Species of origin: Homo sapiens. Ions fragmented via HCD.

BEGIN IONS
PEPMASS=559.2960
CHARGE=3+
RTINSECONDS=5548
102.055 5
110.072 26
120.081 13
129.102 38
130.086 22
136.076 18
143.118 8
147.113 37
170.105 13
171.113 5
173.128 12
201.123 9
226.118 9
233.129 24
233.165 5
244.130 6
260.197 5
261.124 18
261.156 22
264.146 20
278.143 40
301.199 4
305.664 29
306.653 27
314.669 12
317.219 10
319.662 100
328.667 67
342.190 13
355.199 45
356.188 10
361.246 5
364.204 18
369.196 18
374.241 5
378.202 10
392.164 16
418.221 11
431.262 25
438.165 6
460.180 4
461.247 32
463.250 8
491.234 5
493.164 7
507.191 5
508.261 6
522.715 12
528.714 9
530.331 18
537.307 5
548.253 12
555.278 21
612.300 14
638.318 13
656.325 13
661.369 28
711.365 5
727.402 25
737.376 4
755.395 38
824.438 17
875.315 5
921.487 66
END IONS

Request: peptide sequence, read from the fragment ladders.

Precursor: m/z 559.2960; charge: 3+; neutral mass: 1674.866 Da.

y ladder, read from the C-terminal end, beginning with water plus a proton (19.018):
y1 147.113: +128.095 = K
y2 261.156: +114.043 = N
y3 374.241: +113.085 = L/I
y4 431.262: +57.021 = G
y5 530.331: +99.069 = V
y6 661.369: +131.038 = M
y7 824.438: +163.069 = Y
y8 921.487: +97.049 = P
How far from the last y ion to MH+? 754.39 = an unread stretch

b ladder (N-terminus first), start = proton (1.007):
b ion 418.221: +417.214 = an unread stretch
b ion 555.278: +137.057 = H
b ion 656.325: +101.047 = T
b ion 755.395: +99.070 = V

Partial sequence: [gap 417.214]HTVPYMVGLNK. Mass does not tell L from I, so L stands for either.

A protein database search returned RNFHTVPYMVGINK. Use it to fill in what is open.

RNF weighs 417.212, for the gap of 417.214.
The whole peptide comes to 1674.866 Da, against 1674.866 measured.

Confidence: 0.99
Fragment assignments:
m/z 147.113: y1
m/z 261.156: y2
m/z 374.241: y3
m/z 431.262: y4
m/z 530.331: y5
m/z 661.369: y6
m/z 824.438: y7
m/z 921.487: y8
m/z 461.247: y8^2+
m/z 418.221: b3
m/z 555.278: b4
m/z 278.143: b4^2+
m/z 656.325: b5
m/z 328.667: b5^2+
m/z 755.395: b6
m/z 378.202: b6^2+
m/z 508.261: b8^2+
m/z 129.102: y1-H2O
m/z 130.086: y1-NH3
m/z 244.130: y2-NH3
m/z 638.318: b5-H2O
m/z 319.662: b5-H2O^2+
m/z 737.376: b6-H2O
m/z 369.196: b6-H2O^2+
m/z 727.402: a6
m/z 143.118: internal GI-CO
m/z 171.113: internal GI
m/z 173.128: internal TV-CO
m/z 201.123: internal TV
m/z 233.129: internal PY-CO
m/z 261.124: internal PY
m/z 392.164: internal PYM
m/z 491.234: internal VPYM
m/z 548.253: internal PYMVG
m/z 110.072: immonium H
m/z 120.081: immonium F
m/z 136.076: immonium Y